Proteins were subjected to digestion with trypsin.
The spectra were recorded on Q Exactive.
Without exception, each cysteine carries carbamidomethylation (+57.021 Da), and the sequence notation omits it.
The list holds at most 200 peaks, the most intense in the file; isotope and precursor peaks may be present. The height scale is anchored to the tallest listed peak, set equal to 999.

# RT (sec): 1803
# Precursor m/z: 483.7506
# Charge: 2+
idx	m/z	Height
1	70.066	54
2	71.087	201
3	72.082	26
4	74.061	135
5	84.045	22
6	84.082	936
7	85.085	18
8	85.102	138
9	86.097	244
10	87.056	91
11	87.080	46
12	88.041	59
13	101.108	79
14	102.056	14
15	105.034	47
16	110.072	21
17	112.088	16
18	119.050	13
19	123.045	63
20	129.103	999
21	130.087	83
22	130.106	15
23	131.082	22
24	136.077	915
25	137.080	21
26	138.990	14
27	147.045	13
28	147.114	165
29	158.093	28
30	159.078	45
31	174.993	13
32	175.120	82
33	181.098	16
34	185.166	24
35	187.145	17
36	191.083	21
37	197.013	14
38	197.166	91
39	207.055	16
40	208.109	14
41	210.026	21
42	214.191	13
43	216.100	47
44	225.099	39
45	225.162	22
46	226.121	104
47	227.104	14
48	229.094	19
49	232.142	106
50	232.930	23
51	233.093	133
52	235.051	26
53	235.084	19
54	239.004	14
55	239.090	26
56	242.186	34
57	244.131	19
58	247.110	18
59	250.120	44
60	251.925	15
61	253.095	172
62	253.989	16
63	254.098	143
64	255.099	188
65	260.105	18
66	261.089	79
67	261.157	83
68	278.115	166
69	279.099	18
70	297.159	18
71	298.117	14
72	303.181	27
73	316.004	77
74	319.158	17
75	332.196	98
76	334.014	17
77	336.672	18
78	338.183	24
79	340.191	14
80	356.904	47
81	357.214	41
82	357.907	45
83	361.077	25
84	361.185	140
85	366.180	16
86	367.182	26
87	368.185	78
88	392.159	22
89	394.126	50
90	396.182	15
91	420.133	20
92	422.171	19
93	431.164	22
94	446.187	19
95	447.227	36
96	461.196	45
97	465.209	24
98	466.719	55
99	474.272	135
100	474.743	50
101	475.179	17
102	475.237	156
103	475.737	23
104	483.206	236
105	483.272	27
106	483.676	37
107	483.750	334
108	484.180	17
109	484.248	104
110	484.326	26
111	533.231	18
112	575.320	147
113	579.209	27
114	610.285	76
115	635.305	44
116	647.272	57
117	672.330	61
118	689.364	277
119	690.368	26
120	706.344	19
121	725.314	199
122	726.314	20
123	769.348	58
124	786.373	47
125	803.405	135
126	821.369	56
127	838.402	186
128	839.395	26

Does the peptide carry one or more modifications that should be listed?
None.

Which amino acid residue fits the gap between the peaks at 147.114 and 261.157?
It works out to 114.043, which fits asparagine (N) (residue mass 114.043).

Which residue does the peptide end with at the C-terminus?
Lysine (K).

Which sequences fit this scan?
{"KLDYDANK": "confident, 99%"}

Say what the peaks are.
{"147.114": "y1+", "261.157": "y2+", "332.196": "y3+", "447.227": "y4+", "610.285": "y5+", "725.314": "y6+", "838.402": "y7+", "242.186": "b2+", "357.214": "b3+", "635.305": "b5+", "706.344": "b6+", "129.103": "y1-H2O+", "130.087": "y1-NH3+", "244.131": "y2-NH3+", "821.369": "y7-NH3+", "225.162": "b2-NH3+", "340.191": "b3-NH3+", "101.108": "a1+", "214.191": "a2+", "474.743": "precursor-H2O++", "475.237": "precursor-NH3++", "483.750": "precursor++", "394.126": "internal DYD", "84.082": "imm. K-NH3", "86.097": "imm. L/I", "87.056": "imm. N", "88.041": "imm. D", "136.077": "imm. Y", "85.085": "imm. K-NH3 M+1", "130.106": "y1-H2O+ M+1", "137.080": "imm. Y M+1", "475.737": "precursor-NH3++ M+1", "484.248": "precursor++ M+1", "726.314": "y6+ M+1"}

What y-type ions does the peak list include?
y1, y2, y3, y4, y5, y6 and y7.

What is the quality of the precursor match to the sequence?
Computed m/z 483.7482, giving +5.0 ppm error.

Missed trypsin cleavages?
The peptide has 1, after K1.